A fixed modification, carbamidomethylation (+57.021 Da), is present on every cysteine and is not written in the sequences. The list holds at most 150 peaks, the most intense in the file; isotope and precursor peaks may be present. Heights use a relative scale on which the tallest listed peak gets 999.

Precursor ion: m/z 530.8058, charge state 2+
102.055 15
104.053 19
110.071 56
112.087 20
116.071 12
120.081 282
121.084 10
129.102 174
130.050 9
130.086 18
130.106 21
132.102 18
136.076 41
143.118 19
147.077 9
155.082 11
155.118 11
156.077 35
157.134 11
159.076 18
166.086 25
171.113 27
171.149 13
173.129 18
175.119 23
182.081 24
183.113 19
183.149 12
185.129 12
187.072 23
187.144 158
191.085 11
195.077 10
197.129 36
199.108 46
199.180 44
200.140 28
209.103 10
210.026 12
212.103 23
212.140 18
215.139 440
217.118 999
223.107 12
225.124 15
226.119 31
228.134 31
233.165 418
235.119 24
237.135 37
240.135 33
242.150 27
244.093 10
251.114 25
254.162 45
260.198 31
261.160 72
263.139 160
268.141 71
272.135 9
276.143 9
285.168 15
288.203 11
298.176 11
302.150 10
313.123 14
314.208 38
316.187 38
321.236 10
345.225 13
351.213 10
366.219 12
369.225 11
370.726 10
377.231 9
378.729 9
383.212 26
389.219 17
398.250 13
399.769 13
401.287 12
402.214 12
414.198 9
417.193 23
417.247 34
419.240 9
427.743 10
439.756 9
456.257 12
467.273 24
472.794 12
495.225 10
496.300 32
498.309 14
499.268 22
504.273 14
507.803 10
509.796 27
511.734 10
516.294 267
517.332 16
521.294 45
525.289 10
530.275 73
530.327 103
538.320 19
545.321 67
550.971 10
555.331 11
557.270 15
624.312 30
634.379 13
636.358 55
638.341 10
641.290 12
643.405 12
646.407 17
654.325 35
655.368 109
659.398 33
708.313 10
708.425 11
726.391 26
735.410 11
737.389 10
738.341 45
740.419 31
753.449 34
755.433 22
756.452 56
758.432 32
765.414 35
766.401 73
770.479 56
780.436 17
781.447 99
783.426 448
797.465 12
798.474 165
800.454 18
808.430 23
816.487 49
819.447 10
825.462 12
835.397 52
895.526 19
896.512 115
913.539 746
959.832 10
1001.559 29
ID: FIQRPRPF, very high
Modified residues: none; Theoretical neutral mass: 1059.5978 Da; Mass error: -0.7 ppm; Explained intensity: 43%; Backbone bonds with an ion: 7 of 7; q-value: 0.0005; Protein's organism: Caenorhabditis elegans; Measured neutral mass: 1059.597 Da; Peptide ends: one end was not made by the enzyme
Fragment matches: y7 913.539 | y6-NH3 783.426 | a2 233.165 | F immonium 120.081 | y4 516.294 | b6 798.474 | y2 263.139 | y7-NH3 896.512 | y5-NH3 655.368 | b6-NH3 781.447 | b2 261.160 | b4 545.321 | a6 770.479 | int. RP 254.162 | int. IQ 242.150 | y1 166.086 | y4-NH3 499.268 | R-NH3 immonium 112.087 | int. QRPR 538.320 | b7 895.526 | y6 800.454 | b3 389.219 | int. QR 285.168 | int. IQR 398.250 | y3-NH3 402.214 | F immonium iso1 121.084 | int. PRP 351.213 | y3 419.240 | b7-NH3 2+ 439.756

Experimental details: Sampled organism(s): Caenorhabditis elegans. Recorded for this sample: strain: syp-4::ha(ie29); gfp::cosa-1(meIs8); genotype: HA-tagged SYP-4, GFP-tagged COSA-1; material: meiotic nuclei from germline; time: young adult (48 hours after L1); medium: peptone-enriched nematode growth medium with E. coli OP50; treatment: bait: anti-HA antibody (SYP-4::HA); extract: anti-HA immunoprecipitation, in-gel digestion. Protein cleavage by chymotrypsin.